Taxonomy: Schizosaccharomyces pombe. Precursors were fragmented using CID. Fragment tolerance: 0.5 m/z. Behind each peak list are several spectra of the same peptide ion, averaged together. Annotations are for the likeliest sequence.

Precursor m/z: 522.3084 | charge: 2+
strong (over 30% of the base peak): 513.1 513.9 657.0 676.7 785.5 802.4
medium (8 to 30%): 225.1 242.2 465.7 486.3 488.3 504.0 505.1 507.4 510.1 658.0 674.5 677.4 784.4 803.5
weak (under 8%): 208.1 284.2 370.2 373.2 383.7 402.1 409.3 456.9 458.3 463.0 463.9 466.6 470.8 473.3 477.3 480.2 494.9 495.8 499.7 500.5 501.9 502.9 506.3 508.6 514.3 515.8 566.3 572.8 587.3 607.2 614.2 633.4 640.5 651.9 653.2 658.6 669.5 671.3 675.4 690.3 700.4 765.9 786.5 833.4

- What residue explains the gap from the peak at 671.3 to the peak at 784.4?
  Observed difference: 113.1. Matching residue: leucine or isoleucine (L/I). Residue mass: 113.1.

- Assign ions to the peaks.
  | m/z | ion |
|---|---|
| 802.4 | y7 |
| 513.1 | parent-H2O++ |
| 242.2 | b2 |
| 674.5 | y6 |
| 784.4 | b7 |
| 803.5 | y7 iso1 |
| 225.1 | b2-NH3 |
| 488.3 | y4 |
| 465.7 | y8++ |
| 587.3 | y5 |
| 370.2 | b3 |
| 373.2 | y3 |
| 675.4 | y6 iso1 |
| 671.3 | b6 |

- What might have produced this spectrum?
  LQQSVDLLK - 0.99